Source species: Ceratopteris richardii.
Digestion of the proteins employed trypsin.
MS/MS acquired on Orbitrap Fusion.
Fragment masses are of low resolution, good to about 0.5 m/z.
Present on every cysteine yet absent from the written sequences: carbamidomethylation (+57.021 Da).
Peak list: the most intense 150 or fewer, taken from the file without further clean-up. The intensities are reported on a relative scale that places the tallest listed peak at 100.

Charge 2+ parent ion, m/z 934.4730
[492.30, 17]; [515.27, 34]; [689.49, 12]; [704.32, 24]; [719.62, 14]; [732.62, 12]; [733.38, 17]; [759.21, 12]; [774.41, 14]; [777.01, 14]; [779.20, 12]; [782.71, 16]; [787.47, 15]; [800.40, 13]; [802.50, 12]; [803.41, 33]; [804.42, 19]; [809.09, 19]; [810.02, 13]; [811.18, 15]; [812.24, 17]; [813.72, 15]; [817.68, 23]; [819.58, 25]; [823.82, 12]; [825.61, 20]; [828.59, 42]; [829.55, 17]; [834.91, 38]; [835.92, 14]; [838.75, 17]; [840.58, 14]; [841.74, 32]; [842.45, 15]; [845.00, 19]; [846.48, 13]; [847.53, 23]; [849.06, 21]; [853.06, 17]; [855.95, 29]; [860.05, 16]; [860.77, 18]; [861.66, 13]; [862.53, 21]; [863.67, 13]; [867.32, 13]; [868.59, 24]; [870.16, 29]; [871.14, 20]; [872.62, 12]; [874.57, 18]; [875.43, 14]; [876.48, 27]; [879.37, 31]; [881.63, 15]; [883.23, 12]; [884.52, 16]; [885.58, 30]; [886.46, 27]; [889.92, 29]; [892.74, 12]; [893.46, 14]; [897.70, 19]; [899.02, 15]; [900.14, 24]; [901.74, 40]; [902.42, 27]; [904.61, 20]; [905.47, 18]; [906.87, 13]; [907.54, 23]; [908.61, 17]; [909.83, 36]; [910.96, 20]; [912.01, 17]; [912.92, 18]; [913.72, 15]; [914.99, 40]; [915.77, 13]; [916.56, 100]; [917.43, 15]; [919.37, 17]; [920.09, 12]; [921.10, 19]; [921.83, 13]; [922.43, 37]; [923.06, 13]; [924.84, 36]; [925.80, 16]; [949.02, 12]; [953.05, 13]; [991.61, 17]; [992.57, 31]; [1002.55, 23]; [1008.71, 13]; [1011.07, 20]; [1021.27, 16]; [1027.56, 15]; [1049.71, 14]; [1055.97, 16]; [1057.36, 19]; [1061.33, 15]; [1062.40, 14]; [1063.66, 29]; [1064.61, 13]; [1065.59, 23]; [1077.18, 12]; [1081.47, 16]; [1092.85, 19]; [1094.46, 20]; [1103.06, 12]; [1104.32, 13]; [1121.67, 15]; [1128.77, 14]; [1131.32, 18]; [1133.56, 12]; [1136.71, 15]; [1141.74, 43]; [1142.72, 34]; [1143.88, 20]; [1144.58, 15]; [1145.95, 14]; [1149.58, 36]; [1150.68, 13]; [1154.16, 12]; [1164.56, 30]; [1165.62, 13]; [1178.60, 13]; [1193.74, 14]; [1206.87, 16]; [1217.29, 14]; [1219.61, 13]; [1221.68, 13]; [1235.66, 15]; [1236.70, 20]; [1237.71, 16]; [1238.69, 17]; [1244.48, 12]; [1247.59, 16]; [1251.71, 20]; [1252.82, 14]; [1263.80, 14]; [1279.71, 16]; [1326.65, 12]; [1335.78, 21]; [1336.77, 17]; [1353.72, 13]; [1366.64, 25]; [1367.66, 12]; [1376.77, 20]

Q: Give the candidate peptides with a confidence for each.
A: MVEAASSEFIVVIDETK 99%

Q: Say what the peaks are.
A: 916.56: y8 | 803.41: y7 | 1164.56: b11 | 1063.66: y9 | 1366.64: y12 | 704.32: y6 | 1065.59: b10 | 1376.77: b13 | 804.42: y7+i | 492.30: y4 | 1279.71: y11 | 917.43: y8+i | 1064.61: y9+i | 1165.62: b11+i | 1367.66: y12+i

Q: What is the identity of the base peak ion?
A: Ion y8 is the peak at m/z 916.56: the last 8 residues (IVVIDETK), charge 1+.

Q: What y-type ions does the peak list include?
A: y4, y6, y7, y8, y9, y11 and y12.